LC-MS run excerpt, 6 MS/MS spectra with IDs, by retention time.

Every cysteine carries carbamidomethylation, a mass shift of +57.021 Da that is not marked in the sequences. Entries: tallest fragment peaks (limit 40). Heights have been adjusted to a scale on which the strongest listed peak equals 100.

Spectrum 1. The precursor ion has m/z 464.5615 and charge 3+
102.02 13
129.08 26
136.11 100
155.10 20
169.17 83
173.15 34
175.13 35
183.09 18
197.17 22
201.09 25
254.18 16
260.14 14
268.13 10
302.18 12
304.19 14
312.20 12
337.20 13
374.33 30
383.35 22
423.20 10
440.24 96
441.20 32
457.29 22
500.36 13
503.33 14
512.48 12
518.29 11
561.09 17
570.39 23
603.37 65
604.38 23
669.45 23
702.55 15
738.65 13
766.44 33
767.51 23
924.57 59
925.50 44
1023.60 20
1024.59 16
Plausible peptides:
1) EAAPVGTYYGAHR (confidence 99%)
Modified residues: none
Precursor error: -0.2 ppm
Matched intensity: 69%
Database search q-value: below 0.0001
Taxon: Toxoplasma gondii
Annotated peaks:
175.13,y1
312.20,y2
383.35,y3
440.24,y4
603.37,y5
302.18,y5^2
766.44,y6
924.57,y8
1023.60,y9
512.48,y9^2
561.09,y10^2
374.33,y10^3
201.09,b2
423.20,y4-NH3
503.33,y9-H2O^2
183.09,b2-H2O
102.02,a1
173.15,a2
254.18,b3-H2O or b6-H2O^2
136.11,imm. Y
441.20,y4 13C
604.38,y5 13C
925.50,y8 13C
1024.59,y9 13C

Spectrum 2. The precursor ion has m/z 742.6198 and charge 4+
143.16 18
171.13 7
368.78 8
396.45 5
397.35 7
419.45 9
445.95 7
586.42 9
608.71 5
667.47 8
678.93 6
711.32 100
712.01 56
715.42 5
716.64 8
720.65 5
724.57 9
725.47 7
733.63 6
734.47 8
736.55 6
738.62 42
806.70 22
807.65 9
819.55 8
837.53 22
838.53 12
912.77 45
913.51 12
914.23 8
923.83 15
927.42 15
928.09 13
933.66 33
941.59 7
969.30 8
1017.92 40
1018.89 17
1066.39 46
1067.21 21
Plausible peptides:
1) AVGGKGEHTPPLPDERQQEPEEPVSQR (confidence 90%)
Modified residues: none
Precursor error: +0.6 ppm
Matched intensity: 57%
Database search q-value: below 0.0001
Annotated peaks:
586.42,y5
715.42,y6
941.59,y8
806.70,y13^2
912.77,y15^2
608.71,y15^3
969.30,y16^2
1017.92,y17^2
1066.39,y18^2
711.32,y18^3
914.23,y24^3
171.13,b2
736.55,b8
368.78,b8^2
837.53,b9
419.45,b9^2
819.55,b9-H2O
734.47,b15-H2O^2
143.16,a2 or b4^2
838.53,b9 13C

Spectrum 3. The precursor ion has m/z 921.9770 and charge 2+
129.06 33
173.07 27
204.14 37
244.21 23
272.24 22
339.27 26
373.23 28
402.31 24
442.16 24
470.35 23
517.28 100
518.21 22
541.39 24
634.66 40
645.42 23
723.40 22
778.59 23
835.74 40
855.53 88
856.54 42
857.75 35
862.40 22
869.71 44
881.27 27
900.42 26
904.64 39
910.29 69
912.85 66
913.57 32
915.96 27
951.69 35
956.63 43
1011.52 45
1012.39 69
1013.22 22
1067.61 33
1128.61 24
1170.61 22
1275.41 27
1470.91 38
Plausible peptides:
1) EGSVDASLQTPLKPTDGK (confidence 90%)
Modified residues: none
Precursor error: +1.3 ppm
Matched intensity: 43%
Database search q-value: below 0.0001
Taxon: Toxoplasma gondii
Annotated peaks:
204.14,y2
517.28,y5
645.42,y6
855.53,y8
956.63,y9
1470.91,y14
373.23,b4
129.06,y1-H2O
402.31,y4-H2O
541.39,b6-H2O
1170.61,a12
1067.61,b11-H2O or y10-NH3
912.85,precursor-H2O^2
518.21,y5 13C
856.54,y8 13C

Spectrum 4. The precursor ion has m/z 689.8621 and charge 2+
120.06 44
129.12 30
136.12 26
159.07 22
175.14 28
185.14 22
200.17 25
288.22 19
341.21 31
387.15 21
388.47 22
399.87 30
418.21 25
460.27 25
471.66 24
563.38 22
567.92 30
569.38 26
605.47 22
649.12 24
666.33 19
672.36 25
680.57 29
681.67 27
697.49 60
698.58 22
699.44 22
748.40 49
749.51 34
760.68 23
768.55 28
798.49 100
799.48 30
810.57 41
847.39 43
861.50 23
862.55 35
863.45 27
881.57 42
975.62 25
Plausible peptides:
1) CSSYALGAPALLR (confidence 99%)
Modified residues: only the fixed ones
Precursor error: +1.6 ppm
Matched intensity: 22%
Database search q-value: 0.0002
Taxon: Toxoplasma gondii
Annotated peaks:
175.14,y1
288.22,y2
569.38,y5
697.49,y7
810.57,y8
881.57,y9
136.12,imm. Y
698.58,y7 13C

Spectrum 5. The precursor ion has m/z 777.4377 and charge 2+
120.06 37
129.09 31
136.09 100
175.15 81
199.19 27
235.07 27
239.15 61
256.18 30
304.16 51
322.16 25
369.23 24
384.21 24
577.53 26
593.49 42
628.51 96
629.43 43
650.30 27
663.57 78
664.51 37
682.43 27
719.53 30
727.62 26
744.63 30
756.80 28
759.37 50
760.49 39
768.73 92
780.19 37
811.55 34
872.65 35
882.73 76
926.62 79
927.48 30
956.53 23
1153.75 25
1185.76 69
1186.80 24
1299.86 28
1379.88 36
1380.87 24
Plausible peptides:
1) VRLPSEEDLNLLR (confidence 99%)
Modified residues: none
Precursor error: +2.3 ppm
Matched intensity: 49%
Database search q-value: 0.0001
Taxon: Toxoplasma gondii
Annotated peaks:
175.15,y1
628.51,y5
872.65,y7
1185.76,y10
593.49,y10^2
650.30,y11^2
256.18,b2
369.23,b3
682.43,b6
811.55,b7
926.62,b8
1153.75,b10
577.53,b10^2
1379.88,b12
768.73,precursor-H2O^2
629.43,y5 13C
927.48,b8 13C
1186.80,y10 13C
1380.87,b12 13C

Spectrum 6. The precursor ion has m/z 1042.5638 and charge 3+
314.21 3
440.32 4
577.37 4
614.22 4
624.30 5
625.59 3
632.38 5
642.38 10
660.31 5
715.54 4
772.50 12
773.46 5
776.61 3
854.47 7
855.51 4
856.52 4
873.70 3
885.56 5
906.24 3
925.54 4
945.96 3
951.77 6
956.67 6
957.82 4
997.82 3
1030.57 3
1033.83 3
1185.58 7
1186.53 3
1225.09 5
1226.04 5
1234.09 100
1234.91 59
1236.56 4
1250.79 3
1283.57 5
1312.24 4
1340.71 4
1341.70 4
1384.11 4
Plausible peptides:
1) GSGASSGGVPPPERPPPPSVVFLALGTSPAALR (confidence 99%)
Modified residues: none
Precursor error: +0.8 ppm
Matched intensity: 53%
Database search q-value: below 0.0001
Taxon: Toxoplasma gondii
Annotated peaks:
715.54,y7
772.50,y8
885.56,y9
956.67,y10
1234.09,y24^2
1283.57,y25^2
660.31,b9
854.47,b11
1236.56,b14
906.24,b20^2
642.38,b9-H2O
632.38,a9
773.46,y8 13C
855.51,b11 13C
957.82,y10 13C

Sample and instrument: Sample species: Toxoplasma gondii. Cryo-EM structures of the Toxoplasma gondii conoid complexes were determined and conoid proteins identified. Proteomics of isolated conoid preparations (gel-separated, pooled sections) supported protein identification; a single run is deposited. Protease: trypsin. The data come from Orbitrap Eclipse. Low-resolution MS/MS; allow 0.5 m/z on fragment masses.